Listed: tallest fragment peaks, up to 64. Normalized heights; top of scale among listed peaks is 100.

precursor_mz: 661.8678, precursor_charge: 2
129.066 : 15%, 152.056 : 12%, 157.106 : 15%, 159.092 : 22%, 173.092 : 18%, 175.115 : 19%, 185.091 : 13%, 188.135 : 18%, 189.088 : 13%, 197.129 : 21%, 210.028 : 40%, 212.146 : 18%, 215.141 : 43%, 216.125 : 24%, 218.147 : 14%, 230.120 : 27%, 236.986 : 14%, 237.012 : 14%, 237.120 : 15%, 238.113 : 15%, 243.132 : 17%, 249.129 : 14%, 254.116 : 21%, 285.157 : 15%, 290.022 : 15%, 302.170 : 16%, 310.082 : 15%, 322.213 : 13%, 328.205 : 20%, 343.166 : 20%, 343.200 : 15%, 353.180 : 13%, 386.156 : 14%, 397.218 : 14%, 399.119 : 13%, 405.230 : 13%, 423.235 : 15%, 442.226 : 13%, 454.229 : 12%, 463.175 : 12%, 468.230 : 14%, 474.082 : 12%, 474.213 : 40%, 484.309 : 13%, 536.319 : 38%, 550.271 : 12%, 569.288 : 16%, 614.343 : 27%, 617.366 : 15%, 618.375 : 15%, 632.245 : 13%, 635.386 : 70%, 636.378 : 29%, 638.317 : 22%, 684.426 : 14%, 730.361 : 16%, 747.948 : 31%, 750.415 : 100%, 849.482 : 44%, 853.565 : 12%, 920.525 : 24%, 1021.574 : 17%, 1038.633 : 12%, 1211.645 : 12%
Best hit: LSTTAVDVIFTR
Probability correct: 98%
Modifications: none
Mass error: -2.4 ppm
Bond coverage: 7 of 11
Protein: EF-hand domain-containing protein (CHLRE_12g522300v5, A0A2K3D481)
Residues: 708-719
Precursor neutral mass: 1321.721 Da
Order not fixed by the main ion series: L1-T3, F10-R12
Explained peaks: 423.235 [y3]; 536.319 [y4]; 635.386 [y5]; 750.415 [y6]; 849.482 [y7]; 920.525 [y8]; 1021.574 [y9]; 302.170 [b3]

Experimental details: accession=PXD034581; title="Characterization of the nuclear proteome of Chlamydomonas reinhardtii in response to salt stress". Source species: Chlamydomonas reinhardtii. The sample: strain: CC-503 cw92 mt+; material: cells; extract: nuclear proteins; medium: TAP medium; time: 24 h. The proteins were cleaved with trypsin. Instrument = maXis.